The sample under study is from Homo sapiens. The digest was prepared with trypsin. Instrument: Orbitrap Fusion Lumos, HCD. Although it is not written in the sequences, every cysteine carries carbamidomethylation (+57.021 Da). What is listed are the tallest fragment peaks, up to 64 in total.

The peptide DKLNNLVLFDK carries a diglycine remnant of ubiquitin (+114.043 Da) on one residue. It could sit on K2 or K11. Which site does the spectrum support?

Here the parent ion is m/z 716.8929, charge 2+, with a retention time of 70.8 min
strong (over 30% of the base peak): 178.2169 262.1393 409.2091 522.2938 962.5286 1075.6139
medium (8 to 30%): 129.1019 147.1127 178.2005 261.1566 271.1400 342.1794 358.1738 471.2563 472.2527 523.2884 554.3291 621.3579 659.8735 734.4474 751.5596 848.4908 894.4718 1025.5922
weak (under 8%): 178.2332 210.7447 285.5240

K2 fits y(3) at 409.2091, y(4) at 522.2938 and y(9) at 1075.6139; the alternative, K11, fails to. site: K2 | peptide: DK[GG]LNNLVLFDK.

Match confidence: very strong, 99%
What each peak is:
1075.61	y(9)
522.29	y(4)
962.53	y(8)
409.21	y(3)
262.14	y(2)
621.36	y(5)
471.26	b(3)
734.45	y(6)
147.11	y(1)
848.49	y(7)
894.47	b(7)-NH3
358.17	b(2)
129.10	y(1)-H2O
342.18	internal-LNN